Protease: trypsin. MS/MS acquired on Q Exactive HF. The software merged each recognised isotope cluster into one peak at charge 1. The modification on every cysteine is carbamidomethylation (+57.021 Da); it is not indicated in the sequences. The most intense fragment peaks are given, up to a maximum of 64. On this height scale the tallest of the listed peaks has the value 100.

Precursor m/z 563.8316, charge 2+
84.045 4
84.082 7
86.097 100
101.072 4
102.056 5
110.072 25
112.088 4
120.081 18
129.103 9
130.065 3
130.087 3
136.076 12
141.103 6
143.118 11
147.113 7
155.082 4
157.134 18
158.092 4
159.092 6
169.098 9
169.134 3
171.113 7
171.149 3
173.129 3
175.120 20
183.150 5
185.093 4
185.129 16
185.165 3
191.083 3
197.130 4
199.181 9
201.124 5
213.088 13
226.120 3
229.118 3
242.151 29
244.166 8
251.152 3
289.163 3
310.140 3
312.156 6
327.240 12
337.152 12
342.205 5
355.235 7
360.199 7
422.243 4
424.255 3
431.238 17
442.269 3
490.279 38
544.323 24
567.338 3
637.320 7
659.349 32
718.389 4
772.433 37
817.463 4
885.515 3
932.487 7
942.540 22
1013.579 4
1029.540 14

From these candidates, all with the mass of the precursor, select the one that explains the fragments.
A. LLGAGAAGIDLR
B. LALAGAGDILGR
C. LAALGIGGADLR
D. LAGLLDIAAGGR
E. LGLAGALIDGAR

Answer: D

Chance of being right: 99%
Annotated peaks:
- 86.10: L/I immonium
- 772.43: y8
- 659.35: y7
- 242.15: b3
- 544.32: y6
- 942.54: y10
- 175.12: y1
- 157.13: a2
- 431.24: y5
- 185.13: b2
- 327.24: a4
- 143.12: int. GL-CO
- 360.20: y4
- 171.11: int. GL
- 355.24: b4
- 201.12: int. LD-CO
- 342.21: int. LLD
- 158.09: y1-NH3
- 1013.58: y11
- 112.09: R-NH3 immonium
- 885.52: y9
- 289.16: y3
- 229.12: int. LD